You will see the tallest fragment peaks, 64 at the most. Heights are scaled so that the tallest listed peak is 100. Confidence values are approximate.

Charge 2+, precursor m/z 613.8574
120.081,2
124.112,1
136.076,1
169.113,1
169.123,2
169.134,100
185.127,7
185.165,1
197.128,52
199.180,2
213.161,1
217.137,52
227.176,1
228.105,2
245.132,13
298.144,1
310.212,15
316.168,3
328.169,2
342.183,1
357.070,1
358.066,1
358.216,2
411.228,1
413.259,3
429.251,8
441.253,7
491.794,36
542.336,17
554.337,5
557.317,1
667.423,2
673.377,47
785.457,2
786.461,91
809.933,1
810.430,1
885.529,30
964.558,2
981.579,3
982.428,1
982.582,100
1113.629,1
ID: LMPVIMIIMR(+10) - 99%
Precursor mass error: +1.2 ppm
From protein: Glutamine--fructose-6-phosphate aminotransferase [isomerizing] 1 (GFPT1, Q06210)
Observed mass: 1225.700 Da
Peak identities:
169.134	int(PV-CO)
185.127	y1
185.165	int(VI-CO)
197.128	int(PV)
199.180	int(II-CO)
213.161	int(VI)
217.137	a2
227.176	int(II)
245.132	b2
310.212	int(PVI)
316.168	y2
328.169	int(MPV)
342.183	b3
358.216	int(IMI)
413.259	a4
429.251	y3
441.253	b4
491.794	y8++
542.336	y4
554.337	b5
557.317	y9++
667.423	int(PVIMII)
673.377	y5
786.461	y6
885.529	y7
982.582	y8
1113.629	y9

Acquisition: Origin (species): Homo sapiens. SILAC-labelled (Arg10/Lys6 vs light) human kidney cells treated with 1 mM MG132 for 16 h; urea lysis, Lys-C/trypsin digestion, anti-K-ε-GG ubiquitin remnant enrichment, nanoLC-MS/MS on Orbitrap Elite. Sample conditions: material: kidney cells; treatment: proteasome inhibitor MG132; dose: 1 mM; time: 16 hours; medium: SILAC DMEM with 10% dialyzed fetal bovine serum; extract: K-ε-GG ubiquitin remnant peptide enrichment; method: SILAC (heavy Arg10/Lys6 vs light), Orbitrap Elite; silac mix: ASB11 overexpression (heavy) vs empty vector (light). The enzyme used for digestion was trypsin. Acquired with HCD fragmentation.